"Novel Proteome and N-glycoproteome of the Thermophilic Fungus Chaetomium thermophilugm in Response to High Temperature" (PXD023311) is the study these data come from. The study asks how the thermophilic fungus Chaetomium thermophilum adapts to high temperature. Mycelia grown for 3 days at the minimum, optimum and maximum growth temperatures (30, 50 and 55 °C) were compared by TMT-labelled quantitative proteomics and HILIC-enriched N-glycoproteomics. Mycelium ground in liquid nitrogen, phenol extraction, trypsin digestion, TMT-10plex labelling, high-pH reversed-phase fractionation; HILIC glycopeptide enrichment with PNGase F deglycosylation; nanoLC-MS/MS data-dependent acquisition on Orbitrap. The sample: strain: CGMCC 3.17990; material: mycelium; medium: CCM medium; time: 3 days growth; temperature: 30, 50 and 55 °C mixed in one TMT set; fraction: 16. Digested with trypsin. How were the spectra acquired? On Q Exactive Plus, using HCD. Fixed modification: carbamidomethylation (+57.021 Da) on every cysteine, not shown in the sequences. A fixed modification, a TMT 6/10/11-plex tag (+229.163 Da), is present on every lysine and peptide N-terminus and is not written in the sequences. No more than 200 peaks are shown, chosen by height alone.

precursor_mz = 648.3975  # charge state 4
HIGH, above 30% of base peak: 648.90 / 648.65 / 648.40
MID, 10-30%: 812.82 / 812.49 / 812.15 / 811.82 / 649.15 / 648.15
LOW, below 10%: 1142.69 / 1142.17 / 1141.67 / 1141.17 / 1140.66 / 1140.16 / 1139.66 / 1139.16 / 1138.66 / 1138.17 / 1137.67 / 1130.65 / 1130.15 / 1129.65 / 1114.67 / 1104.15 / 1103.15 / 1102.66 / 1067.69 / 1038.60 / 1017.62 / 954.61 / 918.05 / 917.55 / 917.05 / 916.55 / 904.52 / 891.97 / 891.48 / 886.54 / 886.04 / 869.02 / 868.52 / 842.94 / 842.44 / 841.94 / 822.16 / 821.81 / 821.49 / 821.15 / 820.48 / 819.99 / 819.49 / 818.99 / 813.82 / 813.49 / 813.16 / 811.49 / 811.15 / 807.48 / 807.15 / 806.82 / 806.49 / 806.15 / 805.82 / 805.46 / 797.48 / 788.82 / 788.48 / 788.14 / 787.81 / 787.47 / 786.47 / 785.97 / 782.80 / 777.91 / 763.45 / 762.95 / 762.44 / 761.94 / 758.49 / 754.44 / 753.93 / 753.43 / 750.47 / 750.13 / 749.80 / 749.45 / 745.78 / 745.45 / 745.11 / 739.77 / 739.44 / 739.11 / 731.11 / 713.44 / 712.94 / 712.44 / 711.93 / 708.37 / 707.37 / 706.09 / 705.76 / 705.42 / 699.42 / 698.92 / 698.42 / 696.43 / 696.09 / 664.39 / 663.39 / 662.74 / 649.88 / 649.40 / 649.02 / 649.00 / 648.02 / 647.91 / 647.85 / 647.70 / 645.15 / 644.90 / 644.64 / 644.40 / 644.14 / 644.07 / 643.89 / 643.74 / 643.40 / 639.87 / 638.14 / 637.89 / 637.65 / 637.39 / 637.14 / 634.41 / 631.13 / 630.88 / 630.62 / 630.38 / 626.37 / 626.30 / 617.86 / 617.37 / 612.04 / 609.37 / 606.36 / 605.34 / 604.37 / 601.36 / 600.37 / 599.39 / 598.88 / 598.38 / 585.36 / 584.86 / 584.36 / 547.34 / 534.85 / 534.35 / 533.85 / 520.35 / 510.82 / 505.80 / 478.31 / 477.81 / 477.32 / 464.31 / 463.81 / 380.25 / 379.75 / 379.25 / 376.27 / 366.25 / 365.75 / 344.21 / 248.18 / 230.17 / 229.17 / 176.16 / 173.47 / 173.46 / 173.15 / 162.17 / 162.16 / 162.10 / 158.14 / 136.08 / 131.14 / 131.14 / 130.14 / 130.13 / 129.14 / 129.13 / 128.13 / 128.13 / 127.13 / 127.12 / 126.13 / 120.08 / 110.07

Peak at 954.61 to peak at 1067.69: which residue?
Between the peaks lies a gap of 113.08, matching leucine or isoleucine (L/I), for which the residue mass is 113.08.

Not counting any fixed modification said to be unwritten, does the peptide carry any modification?
No, none to report.

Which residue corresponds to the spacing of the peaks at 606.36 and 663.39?
It works out to 57.03, which fits glycine (G) (residue mass 57.02).

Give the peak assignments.
376.27  y1
477.32  y2
606.36  y3
663.39  y4
510.82  y5^2+
584.36  y6^2+
698.42  y8^2+
762.44  y9^2+
818.99  y10^2+
868.52  y11^2+
917.05  y12^2+
749.80  y14^3+
344.21  b1
758.49  b3
379.75  b3^2+
954.61  b5
477.81  b5^2+
1067.69  b6
534.35  b6^2+
598.38  b7^2+
712.44  b9^2+
785.97  b10^2+
643.40  b11^3+
705.42  b13^3+
739.11  b14^3+
753.43  y9-18^2+
753.93  y9-17^2+
643.89  p-18^4+
644.14  p-17^4+
648.40  p^4+
120.08  Imm-F
230.17  tag ion
126.13  reporter ion
127.12  reporter ion
127.13  reporter ion
128.13  reporter ion
128.13  reporter ion
129.13  reporter ion
129.14  reporter ion
130.13  reporter ion
130.14  reporter ion
131.14  reporter ion
131.14  reporter ion
380.25  b3^2+ iso1
478.31  b5^2+ iso1
534.85  b6^2+ iso1
584.86  y6^2+ iso1
585.36  y6^2+ iso2
598.88  b7^2+ iso1
599.39  b7^2+ iso2
643.74  b11^3+ iso1
644.07  b11^3+ iso2
644.40  p-17^4+ iso1
644.64  p-17^4+ iso2
644.90  p-17^4+ iso3
648.65  p^4+ iso1
648.90  p^4+ iso2
649.15  p^4+ iso3
664.39  y4 iso1
698.92  y8^2+ iso1
699.42  y8^2+ iso2
705.76  b13^3+ iso1
706.09  b13^3+ iso2
712.94  b9^2+ iso1
713.44  b9^2+ iso2
739.44  b14^3+ iso1
739.77  b14^3+ iso2
750.13  y14^3+ iso1
750.47  y14^3+ iso2
754.44  y9-17^2+ iso1
762.95  y9^2+ iso1
763.45  y9^2+ iso2
786.47  b10^2+ iso1
819.49  y10^2+ iso1
819.99  y10^2+ iso2
820.48  y10^2+ iso3
869.02  y11^2+ iso1
917.55  y12^2+ iso1
918.05  y12^2+ iso2

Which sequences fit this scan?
{"NGKPVIQVEFKGETK": "confident"}

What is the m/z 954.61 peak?
Peak m/z 954.61 -> b5: the first 5 residues (NGKPV), charge 1+.

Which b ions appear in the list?
b1, b3, b5, b6, b7, b9, b10, b11, b13 and b14.

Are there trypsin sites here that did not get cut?
1: after K11.